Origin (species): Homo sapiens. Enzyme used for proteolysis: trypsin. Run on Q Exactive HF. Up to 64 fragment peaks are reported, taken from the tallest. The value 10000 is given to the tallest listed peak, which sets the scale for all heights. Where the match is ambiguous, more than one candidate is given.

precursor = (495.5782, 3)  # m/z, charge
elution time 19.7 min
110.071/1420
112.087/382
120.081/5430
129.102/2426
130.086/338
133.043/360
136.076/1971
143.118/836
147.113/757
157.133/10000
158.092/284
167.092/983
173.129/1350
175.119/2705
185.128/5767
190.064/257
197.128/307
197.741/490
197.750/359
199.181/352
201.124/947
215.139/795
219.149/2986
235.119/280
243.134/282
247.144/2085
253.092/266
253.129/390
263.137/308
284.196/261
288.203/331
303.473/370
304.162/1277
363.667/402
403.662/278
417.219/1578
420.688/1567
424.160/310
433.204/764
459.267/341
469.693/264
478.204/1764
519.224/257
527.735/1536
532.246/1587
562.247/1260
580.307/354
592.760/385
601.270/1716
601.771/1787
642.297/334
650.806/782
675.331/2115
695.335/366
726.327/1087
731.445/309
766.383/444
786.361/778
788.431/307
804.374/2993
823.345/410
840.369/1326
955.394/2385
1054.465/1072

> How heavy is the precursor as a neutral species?
Computed: 1483.713 Da. Method: (m/z − 1.00728) × 3.

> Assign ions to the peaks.
110.071 H immonium; 112.087 R-NH3 immonium; 120.081 F immonium; 157.133 a_2; 158.092 y_1-NH3; 175.119 y_1; 185.128 b_2; 219.149 internal-VF-CO; 247.144 internal-VF; 284.196 b_3; 363.667 y_5 2+; 417.219 y_3; 420.688 y_6 2+; 424.160 internal-DNH[+57.0215]; 469.693 y_7-NH3 2+; 478.204 y_7 2+; 519.224 y_8-NH3 2+; 527.735 y_8 2+; 532.246 y_4; 592.760 y_9-NH3 2+; 601.270 y_9 2+; 601.771 y_9 2+ iso1; 642.297 y_10-NH3 2+; 650.806 y_10 2+; 726.327 y_5; 823.345 y_6-NH3; 840.369 y_6; 955.394 y_7; 1054.465 y_8

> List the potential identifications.
ALVFVDNH[+57.0215]DNQR
Conf.: 90%

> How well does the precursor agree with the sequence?
The m/z calculates to 495.5795, so the error is -2.7 ppm.

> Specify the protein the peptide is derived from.
Pancreatic alpha-amylase (AMY2A, P04746), residues 307 to 318 (other genes whose proteins hold it: 2).

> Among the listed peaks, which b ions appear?
b2 and b3.

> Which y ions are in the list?
y1, y3, y4, y5, y6, y7, y8, y9 and y10.